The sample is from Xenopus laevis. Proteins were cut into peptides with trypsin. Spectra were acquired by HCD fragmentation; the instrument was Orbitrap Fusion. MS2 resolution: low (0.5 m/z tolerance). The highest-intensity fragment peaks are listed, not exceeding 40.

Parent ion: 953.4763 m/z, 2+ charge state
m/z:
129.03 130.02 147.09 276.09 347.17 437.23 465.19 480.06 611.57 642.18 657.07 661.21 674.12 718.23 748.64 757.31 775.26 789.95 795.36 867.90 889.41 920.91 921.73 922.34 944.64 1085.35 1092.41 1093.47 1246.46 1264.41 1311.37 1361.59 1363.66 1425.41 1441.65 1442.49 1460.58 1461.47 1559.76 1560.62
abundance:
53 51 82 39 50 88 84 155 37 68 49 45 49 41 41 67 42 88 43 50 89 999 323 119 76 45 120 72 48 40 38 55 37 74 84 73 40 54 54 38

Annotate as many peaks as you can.
147.09: y1 +K, 276.09: y2 +E, 347.17: y3 +A, 1441.65: y13, 789.95: y14^2+ +H, 465.19: b4, 661.21: b6 +PV, 1264.41: b11, 1361.59: b12 +P, 1460.58: b13 +V, 1559.76: b14 +V, 129.03: y1-H2O, 1246.46: b11-H2O, 437.23: a4, 944.64: precursor-H2O^2+, 1442.49: y13 13C, 1560.62: b14 13C

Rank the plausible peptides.
VIDHPVEESEEPVVAEK
P(correct): 99%